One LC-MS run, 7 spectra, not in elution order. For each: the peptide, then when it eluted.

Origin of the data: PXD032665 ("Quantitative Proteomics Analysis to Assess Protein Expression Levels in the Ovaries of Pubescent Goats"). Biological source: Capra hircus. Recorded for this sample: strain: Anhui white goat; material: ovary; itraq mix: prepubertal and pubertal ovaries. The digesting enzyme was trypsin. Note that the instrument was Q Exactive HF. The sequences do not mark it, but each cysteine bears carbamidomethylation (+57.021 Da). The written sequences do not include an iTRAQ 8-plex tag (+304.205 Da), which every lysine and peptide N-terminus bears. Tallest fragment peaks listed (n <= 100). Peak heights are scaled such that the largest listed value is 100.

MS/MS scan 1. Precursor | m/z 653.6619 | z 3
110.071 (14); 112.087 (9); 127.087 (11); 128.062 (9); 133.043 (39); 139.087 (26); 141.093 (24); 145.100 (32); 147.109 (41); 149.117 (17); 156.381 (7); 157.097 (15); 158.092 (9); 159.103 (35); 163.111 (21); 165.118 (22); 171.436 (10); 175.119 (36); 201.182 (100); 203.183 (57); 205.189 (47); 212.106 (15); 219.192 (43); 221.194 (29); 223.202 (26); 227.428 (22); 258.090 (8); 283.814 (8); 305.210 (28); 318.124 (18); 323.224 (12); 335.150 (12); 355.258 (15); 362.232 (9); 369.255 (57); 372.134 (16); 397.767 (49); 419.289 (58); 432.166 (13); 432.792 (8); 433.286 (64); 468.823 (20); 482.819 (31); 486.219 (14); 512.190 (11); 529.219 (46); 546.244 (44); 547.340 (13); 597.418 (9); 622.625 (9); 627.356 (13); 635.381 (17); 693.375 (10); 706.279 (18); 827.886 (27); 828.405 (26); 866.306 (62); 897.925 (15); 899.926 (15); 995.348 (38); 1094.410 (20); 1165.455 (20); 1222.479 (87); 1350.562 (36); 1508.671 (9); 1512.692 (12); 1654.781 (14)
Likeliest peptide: KGAVECCPNCR
Reliability: 0.99
Other candidates: -
Assignments: 1222.479 (y10+), 433.286 (b3++), 866.306 (y6+), 369.255 (b1++), 397.767 (b2++), 529.219 (y4-NH3+), 546.244 (y4+), 133.043 (Imm-C(cam)), 995.348 (y7+), 175.119 (y1+), 482.819 (b4++), 305.210 (cleaved tag), 1165.455 (y9+), 1094.410 (y8+), 706.279 (y5+), 318.124 (y2-NH3+), 372.134 (CPN internal), 547.340 (b5++), 432.166 (y3-NH3+), 627.356 (b6++), 335.150 (y2+), 158.092 (y1-NH3+), 112.087 (Imm-R-NH3)
Eluted at 22.9 min

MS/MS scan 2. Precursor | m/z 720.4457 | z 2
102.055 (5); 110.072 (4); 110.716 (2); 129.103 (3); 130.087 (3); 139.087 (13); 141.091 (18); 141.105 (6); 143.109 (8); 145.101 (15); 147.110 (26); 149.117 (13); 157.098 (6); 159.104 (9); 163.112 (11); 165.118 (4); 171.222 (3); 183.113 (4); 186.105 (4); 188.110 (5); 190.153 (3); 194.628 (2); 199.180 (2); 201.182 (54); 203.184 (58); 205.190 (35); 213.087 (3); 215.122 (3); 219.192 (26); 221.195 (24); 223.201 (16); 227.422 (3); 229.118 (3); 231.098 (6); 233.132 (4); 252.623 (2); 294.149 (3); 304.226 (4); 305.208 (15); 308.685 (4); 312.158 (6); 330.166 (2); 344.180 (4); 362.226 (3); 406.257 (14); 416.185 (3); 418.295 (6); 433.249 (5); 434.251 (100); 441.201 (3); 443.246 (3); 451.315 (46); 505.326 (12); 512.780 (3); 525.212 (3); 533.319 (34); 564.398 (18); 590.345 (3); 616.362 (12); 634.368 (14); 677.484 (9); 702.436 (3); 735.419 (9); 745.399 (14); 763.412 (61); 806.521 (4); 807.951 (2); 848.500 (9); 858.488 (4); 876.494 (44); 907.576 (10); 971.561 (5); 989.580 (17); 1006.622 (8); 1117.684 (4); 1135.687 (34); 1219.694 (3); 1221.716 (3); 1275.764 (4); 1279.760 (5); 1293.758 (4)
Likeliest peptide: EVTELIK
Reliability: 0.99
Other candidates: -
Assignments: 434.251 (b1+), 763.412 (b4+), 451.315 (y1+), 876.494 (b5+), 533.319 (b2+), 564.398 (y2+), 989.580 (b6+), 305.208 (cleaved tag), 406.257 (a1+), 745.399 (b4-H2O+), 634.368 (b3+), 616.362 (b3-H2O+), 505.326 (a2+), 907.576 (y5+), 735.419 (a4+), 677.484 (y3+), 848.500 (a5+), 231.098 (TE internal), 102.055 (Imm-E), 971.561 (b6-H2O+), 344.180 (TEL internal), 858.488 (b5-H2O+), 806.521 (y4+), 213.087 (TE-H2O internal), 443.246 (VTEL internal), 330.166 (VTE internal)
Eluted at 40.3 min

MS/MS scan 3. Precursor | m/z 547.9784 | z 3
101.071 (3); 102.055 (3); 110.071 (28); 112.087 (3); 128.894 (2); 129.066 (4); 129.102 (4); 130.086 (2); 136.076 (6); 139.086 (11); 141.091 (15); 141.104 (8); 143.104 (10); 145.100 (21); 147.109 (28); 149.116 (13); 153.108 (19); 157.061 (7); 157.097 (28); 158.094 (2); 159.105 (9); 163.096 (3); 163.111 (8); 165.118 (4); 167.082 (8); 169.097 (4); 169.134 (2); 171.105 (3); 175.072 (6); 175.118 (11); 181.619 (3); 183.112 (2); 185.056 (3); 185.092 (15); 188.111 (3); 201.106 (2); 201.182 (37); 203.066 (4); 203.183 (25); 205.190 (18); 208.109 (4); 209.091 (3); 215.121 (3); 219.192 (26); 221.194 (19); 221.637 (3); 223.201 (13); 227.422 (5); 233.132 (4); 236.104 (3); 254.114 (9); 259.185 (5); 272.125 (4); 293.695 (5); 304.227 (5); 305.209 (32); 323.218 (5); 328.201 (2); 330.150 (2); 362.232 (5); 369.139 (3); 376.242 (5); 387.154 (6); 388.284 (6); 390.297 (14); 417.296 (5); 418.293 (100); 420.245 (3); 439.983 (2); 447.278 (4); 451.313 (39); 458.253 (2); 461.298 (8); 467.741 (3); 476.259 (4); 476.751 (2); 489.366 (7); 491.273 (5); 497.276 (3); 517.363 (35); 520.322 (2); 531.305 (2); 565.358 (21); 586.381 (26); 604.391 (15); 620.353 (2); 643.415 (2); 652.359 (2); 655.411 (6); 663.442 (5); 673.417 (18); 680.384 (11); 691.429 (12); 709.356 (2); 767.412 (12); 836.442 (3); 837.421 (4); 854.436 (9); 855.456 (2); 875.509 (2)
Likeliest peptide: LVSSPSSDNK
Reliability: 0.99
Other candidates: -
Assignments: 418.293 (b1+), 451.313 (y1+), 517.363 (b2+), 305.209 (cleaved tag), 586.381 (b3-H2O+), 565.358 (y2+), 673.417 (b4-H2O+), 604.391 (b3+), 390.297 (a1+), 691.429 (b4+), 767.412 (y4+), 680.384 (y3+), 254.114 (SSP-H2O internal), 854.436 (y5+), 489.366 (a2+), 476.259 (y6++), 272.125 (SSP internal), 837.421 (y5-NH3+), 836.442 (y5-H2O+), 467.741 (y6-NH3++), 875.509 (b6+)
Eluted at 28.6 min

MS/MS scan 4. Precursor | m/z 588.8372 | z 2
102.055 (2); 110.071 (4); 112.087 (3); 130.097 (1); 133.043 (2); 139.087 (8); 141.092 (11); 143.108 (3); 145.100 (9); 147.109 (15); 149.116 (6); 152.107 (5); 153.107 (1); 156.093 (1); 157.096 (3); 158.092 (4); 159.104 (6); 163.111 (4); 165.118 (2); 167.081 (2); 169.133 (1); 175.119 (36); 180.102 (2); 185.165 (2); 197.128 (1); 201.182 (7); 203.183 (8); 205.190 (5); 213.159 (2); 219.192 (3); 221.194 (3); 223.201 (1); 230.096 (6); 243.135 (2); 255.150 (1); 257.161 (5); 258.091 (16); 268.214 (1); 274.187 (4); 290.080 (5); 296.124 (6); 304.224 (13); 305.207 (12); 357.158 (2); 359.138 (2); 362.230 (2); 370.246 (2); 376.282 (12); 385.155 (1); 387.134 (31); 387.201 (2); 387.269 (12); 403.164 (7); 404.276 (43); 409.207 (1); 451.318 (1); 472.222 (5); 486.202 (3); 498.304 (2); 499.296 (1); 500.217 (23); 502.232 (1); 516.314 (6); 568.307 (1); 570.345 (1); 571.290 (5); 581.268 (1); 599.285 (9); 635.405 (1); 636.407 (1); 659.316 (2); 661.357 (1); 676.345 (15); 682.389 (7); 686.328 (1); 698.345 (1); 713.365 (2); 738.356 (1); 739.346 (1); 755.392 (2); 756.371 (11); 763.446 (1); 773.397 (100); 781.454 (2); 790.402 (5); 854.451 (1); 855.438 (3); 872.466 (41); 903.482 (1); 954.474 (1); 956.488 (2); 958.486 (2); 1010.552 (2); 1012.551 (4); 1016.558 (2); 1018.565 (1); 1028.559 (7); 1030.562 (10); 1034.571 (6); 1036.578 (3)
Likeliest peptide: VPCELVR
Reliability: 0.99
Other candidates: -
Assignments: 773.397 (y6+), 404.276 (b1+), 175.119 (y1+), 387.134 (PCE internal), 500.217 (PCEL internal), 258.091 (PC internal), 676.345 (y5+), 387.269 (y3+), 376.282 (a1+), 756.371 (y6-NH3+), 599.285 (PCELV internal), 403.164 (CEL internal), 230.096 (PC-CO internal), 516.314 (y4+), 290.080 (CE internal), 790.402 (b4+), 257.161 (y2-NH3+), 158.092 (y1-NH3+), 274.187 (y2+), 112.087 (Imm-R-NH3), 659.316 (y5-NH3+), 387.201 (y6++), 102.055 (Imm-E), 370.246 (y3-NH3+), 185.165 (LV-CO internal), 213.159 (LV internal), 755.392 (y6-H2O+), 498.304 (y4-H2O+), 133.043 (Imm-C(cam)), 243.135 (EL internal), 903.482 (b5+), 661.357 (b3+), 502.232 (CELV internal), 499.296 (y4-NH3+), 385.155 (CEL-H2O internal)
Eluted at 35.1 min

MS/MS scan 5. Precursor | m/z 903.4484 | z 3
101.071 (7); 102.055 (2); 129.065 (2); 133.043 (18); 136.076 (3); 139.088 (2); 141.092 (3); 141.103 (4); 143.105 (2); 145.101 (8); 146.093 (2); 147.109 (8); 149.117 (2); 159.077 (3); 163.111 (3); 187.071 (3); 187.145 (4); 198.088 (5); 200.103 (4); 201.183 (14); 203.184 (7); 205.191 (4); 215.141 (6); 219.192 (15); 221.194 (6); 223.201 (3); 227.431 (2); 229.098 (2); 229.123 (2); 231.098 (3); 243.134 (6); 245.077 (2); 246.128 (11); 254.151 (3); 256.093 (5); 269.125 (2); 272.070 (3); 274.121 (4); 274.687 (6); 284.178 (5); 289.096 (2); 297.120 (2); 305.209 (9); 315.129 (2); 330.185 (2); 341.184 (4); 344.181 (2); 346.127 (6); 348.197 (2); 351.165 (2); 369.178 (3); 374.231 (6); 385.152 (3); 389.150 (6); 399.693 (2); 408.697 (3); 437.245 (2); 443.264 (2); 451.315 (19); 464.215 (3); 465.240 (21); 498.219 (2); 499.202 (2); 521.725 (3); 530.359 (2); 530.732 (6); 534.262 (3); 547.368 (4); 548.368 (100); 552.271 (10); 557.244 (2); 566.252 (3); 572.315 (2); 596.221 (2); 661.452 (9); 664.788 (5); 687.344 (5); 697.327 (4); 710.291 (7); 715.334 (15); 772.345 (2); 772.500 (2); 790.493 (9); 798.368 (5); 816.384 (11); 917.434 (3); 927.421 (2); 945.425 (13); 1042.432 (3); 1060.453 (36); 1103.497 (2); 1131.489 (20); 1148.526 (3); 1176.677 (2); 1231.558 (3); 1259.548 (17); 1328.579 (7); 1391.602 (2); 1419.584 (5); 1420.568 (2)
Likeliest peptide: CSYTEDAQCIDGTIEIPK
Reliability: 0.99
Other candidates: -
Assignments: 548.368 (y2+), 1060.453 (b6+), 465.240 (b1+), 1131.489 (b7+), 451.315 (y1+), 133.043 (Imm-C(cam)), 1259.548 (b8+), 715.334 (b3+), 945.425 (b5+), 246.128 (CI-CO internal), 816.384 (b4+), 552.271 (b2+), 790.493 (y4+), 661.452 (y3+), 305.209 (cleaved tag), 101.071 (Imm-Q), 389.150 (CID internal), 243.134 (IE internal), 274.687 (y2++), 687.344 (a3+), 798.368 (b4-H2O+), 1419.584 (b9+), 697.327 (b3-H2O+), 274.121 (CI internal), 200.103 (AQ internal), 159.077 (GT internal), 1231.558 (a8+), 187.071 (DA internal), 534.262 (b2-H2O+), 1042.432 (b6-H2O+), 136.076 (Imm-Y), 231.098 (TE internal), 917.434 (a5+), 102.055 (Imm-E), 289.096 (QC internal), 530.359 (y2-H2O+), 315.129 (DAQ internal), 245.077 (ED internal), 1103.497 (a7+), 927.421 (b5-H2O+), 437.245 (a1+), 344.181 (TIE internal), 1176.677 (y8+)
Eluted at 44.3 min

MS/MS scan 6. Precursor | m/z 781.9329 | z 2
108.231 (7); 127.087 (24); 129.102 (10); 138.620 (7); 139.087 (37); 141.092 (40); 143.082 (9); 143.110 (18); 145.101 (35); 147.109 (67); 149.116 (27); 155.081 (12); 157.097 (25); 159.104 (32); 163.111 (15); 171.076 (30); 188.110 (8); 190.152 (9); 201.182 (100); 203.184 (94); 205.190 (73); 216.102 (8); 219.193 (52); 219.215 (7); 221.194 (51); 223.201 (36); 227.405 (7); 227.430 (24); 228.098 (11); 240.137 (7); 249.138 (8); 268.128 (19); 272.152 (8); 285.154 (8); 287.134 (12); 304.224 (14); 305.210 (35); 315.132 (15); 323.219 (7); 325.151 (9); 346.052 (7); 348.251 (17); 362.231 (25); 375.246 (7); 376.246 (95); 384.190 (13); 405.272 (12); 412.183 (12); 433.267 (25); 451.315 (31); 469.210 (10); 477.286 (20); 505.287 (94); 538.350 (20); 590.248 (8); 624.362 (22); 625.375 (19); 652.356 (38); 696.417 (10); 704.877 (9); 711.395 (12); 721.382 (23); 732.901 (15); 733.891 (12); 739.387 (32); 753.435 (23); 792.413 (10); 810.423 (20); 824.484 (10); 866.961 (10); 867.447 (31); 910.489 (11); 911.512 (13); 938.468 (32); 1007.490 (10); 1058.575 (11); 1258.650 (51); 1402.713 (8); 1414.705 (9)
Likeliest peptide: AEFSAGASSK
Reliability: 0.99
Other candidates: -
Assignments: 376.246 (b1+), 505.287 (b2+), 652.356 (b3+), 305.210 (cleaved tag), 739.387 (b4+), 938.468 (b7+), 451.315 (y1+), 867.447 (b6+), 753.435 (y5+), 721.382 (b4-H2O+), 624.362 (a3+), 810.423 (b5+), 538.350 (y2+), 477.286 (a2+), 625.375 (y3+), 348.251 (a1+), 911.512 (y7+), 287.134 (SAGA internal), 711.395 (a4+), 910.489 (a7+), 1058.575 (y8+), 696.417 (y4+), 824.484 (y6+), 1007.490 (b8-H2O+), 792.413 (b5-H2O+)
Eluted at 27.8 min

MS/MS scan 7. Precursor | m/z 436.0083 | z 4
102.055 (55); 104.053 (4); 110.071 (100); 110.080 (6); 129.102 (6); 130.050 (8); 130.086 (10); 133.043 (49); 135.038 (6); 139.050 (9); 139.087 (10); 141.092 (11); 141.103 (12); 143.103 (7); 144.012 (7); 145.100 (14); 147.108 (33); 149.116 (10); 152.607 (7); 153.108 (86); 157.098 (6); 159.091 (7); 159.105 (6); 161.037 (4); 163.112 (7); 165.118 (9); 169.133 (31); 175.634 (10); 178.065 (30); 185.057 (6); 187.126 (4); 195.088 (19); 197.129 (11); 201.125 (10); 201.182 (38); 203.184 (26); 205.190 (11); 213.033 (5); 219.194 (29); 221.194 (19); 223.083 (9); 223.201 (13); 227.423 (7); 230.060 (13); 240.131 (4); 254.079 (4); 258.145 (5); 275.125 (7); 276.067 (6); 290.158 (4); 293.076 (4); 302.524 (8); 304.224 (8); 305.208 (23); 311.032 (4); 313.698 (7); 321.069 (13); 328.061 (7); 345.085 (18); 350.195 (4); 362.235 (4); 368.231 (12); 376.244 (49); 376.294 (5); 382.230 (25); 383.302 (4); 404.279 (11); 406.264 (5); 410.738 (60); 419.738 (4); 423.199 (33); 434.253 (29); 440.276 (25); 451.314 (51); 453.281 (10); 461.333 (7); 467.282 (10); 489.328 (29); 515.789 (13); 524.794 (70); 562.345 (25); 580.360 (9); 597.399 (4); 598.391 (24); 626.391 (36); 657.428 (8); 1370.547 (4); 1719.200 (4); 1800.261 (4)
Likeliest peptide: ALHHGIDLEK
Reliability: 0.99
Other candidates: -
Assignments: 110.071 (Imm-H), 524.794 (b7++), 410.738 (b5++), 102.055 (Imm-E), 451.314 (y1+), 376.244 (b1+), 626.391 (b3+), 423.199 (HGID internal), 489.328 (b2+), 562.345 (y2-H2O+), 382.230 (b4++), 598.391 (a3+), 305.208 (cleaved tag), 515.789 (b7-H2O++), 467.282 (b6++), 580.360 (y2+), 461.333 (a2+), 313.698 (b3++), 350.195 (b7+++)
Eluted at 30.0 min